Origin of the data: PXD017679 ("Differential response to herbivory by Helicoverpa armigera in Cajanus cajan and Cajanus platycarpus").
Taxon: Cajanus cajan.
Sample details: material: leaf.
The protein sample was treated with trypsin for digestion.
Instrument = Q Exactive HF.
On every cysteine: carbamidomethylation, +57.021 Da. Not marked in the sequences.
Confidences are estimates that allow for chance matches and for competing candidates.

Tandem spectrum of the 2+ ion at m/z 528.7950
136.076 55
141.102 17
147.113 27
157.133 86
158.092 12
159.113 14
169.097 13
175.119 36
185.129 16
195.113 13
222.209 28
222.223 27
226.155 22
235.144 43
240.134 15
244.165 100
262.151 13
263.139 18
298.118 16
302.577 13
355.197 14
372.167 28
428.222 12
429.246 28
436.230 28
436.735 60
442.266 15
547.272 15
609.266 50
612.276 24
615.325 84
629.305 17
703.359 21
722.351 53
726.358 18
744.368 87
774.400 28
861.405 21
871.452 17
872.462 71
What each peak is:
* 147.113 = y1 +K
* 244.165 = y2 +P
* 429.246 = y4 +GQ
* 615.325 = y5 +W
* 744.368 = y6 +E
* 872.462 = y7 +K
* 436.735 = y7 2+
* 185.129 = b2 +AI
* 442.266 = b4 +KE
* 226.155 = y2-H2O
* 355.197 = y3-NH3
* 726.358 = y6-H2O
* 428.222 = y7-NH3 2+
* 157.133 = a2
* 372.167 = int WGQ
What it could be:
- AIKEWGQPK [99%]
Mods: none; Chemical formula: C49H77N13O13; Theoretical neutral mass: 1055.5764 Da; Error: -0.9 ppm; Backbone bonds with an ion: 6 of 8; Measured neutral mass: 1055.575 Da; Order not fixed by the main ion series: A1-I2, G6-Q7